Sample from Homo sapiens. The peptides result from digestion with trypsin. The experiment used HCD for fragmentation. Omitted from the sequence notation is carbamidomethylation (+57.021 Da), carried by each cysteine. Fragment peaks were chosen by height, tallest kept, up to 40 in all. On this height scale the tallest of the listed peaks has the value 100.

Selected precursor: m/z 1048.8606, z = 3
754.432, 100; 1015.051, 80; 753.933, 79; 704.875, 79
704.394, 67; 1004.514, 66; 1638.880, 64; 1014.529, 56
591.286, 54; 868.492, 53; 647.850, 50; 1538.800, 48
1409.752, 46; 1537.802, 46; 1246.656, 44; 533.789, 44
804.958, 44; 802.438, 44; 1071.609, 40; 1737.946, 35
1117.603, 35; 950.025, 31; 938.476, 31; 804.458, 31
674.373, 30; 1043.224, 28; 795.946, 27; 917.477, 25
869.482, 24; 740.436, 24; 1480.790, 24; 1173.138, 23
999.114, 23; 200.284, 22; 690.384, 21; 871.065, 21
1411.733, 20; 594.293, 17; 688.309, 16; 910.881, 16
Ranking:
- CLREEIHKDLLVTGAYEISDQSGGAGGLR	low
Fragment ions: b(9)++ 591.286, b(5) 688.309, b(17)++ 1014.529